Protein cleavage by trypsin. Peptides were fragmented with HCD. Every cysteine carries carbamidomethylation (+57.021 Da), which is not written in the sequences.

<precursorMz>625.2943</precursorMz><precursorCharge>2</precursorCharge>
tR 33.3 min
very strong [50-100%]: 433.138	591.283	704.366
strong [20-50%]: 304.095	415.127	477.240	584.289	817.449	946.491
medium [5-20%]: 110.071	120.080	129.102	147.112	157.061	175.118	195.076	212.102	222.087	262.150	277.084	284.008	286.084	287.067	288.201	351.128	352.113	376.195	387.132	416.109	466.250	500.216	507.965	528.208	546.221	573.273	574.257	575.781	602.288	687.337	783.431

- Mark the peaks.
  704.37 (y6), 591.28 (y5), 433.14 (b3), 304.10 (b2), 817.45 (y7), 415.13 (b3-H2O), 946.49 (y8), 477.24 (y4), 416.11 (b3-NH3), 687.34 (y6-NH3), 574.26 (y5-NH3), 546.22 (b4), 376.20 (y3), 287.07 (b2-NH3), 175.12 (y1), 528.21 (b4-H2O), 262.15 (y2), 286.08 (b2-H2O), 573.27 (y5-H2O)

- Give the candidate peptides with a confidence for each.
  [+43.0058]-Q[+0.9840]MELLNTNSR [secure]

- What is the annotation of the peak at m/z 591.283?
  Identity of m/z 591.283: y5 - the last 5 residues (NTNSR), charge 1+.

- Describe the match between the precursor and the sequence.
  m/z calculated: 625.2957. Resulting error: -2.2 ppm.